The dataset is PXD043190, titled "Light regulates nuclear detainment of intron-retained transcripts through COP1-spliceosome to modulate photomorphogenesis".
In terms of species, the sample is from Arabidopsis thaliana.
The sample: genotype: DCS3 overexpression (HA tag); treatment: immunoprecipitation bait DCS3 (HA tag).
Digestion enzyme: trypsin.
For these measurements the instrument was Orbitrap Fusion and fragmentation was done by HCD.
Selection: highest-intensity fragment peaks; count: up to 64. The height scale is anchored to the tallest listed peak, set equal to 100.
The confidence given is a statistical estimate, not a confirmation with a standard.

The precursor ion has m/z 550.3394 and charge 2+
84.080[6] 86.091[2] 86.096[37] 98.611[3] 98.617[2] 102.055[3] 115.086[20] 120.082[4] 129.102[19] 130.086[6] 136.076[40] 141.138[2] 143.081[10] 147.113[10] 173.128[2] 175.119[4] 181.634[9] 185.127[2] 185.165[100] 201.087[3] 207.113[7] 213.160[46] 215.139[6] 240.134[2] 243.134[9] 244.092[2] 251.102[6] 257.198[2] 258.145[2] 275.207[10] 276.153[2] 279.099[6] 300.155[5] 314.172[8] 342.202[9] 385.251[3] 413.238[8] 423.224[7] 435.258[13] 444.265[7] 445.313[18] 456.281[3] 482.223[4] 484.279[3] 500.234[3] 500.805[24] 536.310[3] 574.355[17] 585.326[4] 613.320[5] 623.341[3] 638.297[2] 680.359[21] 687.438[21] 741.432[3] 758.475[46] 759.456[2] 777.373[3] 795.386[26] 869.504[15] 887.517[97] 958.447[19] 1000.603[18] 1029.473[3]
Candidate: VLEALEGLKK
Probability correct: 99%
Molecular formula: C50H90N12O15
Matched intensity: 70%
Bonds covered: 8 of 9
Observed mass: 1098.664 Da
Residues whose order the peaks leave open: G7-L8
Marked peaks:
84.080[6][Imm-K-NH3] 86.091[2][unassigned] 86.096[37][Imm-L/I] 98.611[3][unassigned] 98.617[2][unassigned] 102.055[3][Imm-E] 115.086[20][unassigned] 120.082[4][unassigned] 129.102[19][y1-H2O] 130.086[6][y1-NH3] 136.076[40][unassigned] 141.138[2][unassigned] 143.081[10][unassigned] 147.113[10][y1] 173.128[2][unassigned] 175.119[4][unassigned] 181.634[9][unassigned] 185.127[2][internal AL] 185.165[100][a2] 201.087[3][internal EA] 207.113[7][unassigned] 213.160[46][b2] 215.139[6][internal LE-CO] 240.134[2][unassigned] 243.134[9][internal LE] 244.092[2][unassigned] 251.102[6][unassigned] 257.198[2][y2-H2O] 258.145[2][unassigned] 275.207[10][y2] 276.153[2][unassigned] 279.099[6][unassigned] 300.155[5][internal LEG] 314.172[8][internal LEA] 342.202[9][b3] 385.251[3][unassigned] 413.238[8][b4] 423.224[7][unassigned] 435.258[13][y8-H2O²⁺] 444.265[7][y8²⁺] 445.313[18][y4] 456.281[3][unassigned] 482.223[4][unassigned] 484.279[3][unassigned] 500.234[3][unassigned] 500.805[24][y9²⁺] 536.310[3][unassigned] 574.355[17][y5] 585.326[4][unassigned] 613.320[5][unassigned] 623.341[3][unassigned] 638.297[2][unassigned] 680.359[21][unassigned] 687.438[21][y6] 741.432[3][unassigned] 758.475[46][y7] 759.456[2][unassigned] 777.373[3][unassigned] 795.386[26][unassigned] 869.504[15][y8-H2O] 887.517[97][y8] 958.447[19][unassigned] 1000.603[18][y9] 1029.473[3][unassigned]
Apparently also in the isolation window: AAYDGSLFEK (2+), giving 143.081 = b2, 276.153 = y2, 423.224 = y3, 536.310 = y4, 623.341 = y5, 680.359 = y6, 795.386 = y7, 958.447 = y8